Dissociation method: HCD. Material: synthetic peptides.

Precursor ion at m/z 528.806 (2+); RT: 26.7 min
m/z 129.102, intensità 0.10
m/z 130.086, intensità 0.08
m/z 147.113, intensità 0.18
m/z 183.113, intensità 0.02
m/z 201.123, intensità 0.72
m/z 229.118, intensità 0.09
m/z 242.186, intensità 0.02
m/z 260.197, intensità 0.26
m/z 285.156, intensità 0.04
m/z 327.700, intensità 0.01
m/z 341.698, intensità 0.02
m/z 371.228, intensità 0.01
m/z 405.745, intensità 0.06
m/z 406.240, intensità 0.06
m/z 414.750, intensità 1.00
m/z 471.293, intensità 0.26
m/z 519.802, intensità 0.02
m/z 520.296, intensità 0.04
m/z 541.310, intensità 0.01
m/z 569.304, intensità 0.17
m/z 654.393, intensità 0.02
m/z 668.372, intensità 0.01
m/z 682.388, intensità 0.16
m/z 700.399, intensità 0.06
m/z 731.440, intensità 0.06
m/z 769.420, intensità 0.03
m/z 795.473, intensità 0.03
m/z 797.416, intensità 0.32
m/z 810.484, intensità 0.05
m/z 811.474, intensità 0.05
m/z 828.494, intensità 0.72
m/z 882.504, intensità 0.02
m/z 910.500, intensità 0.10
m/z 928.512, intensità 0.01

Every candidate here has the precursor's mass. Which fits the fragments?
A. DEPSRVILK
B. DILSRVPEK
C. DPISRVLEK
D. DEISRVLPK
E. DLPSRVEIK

Selected: E, DLPSRVEIK. Matched fragment ions of the b and y series: 5 for A, 6 for B, 7 for C, 3 for D and 12 for E.

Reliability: 99%
Peaks accounted for:
m/z 129.102: y1-H2O
m/z 130.086: y1-NH3
m/z 147.113: y1
m/z 201.123: a2
m/z 229.118: b2
m/z 242.186: y2-H2O
m/z 260.197: y2
m/z 285.156: b5^2
m/z 371.228: y3-H2O
m/z 405.745: y7-H2O^2
m/z 406.240: y7-NH3^2
m/z 414.750: y7^2
m/z 471.293: y8^2
m/z 519.802: prec-H2O^2
m/z 520.296: prec-NH3^2
m/z 541.310: a5
m/z 569.304: b5
m/z 668.372: b6
m/z 682.388: int. PSRVEI
m/z 731.440: y6
m/z 769.420: a7
m/z 797.416: b7
m/z 810.484: y7-H2O
m/z 811.474: y7-NH3
m/z 828.494: y7
m/z 882.504: a8
m/z 910.500: b8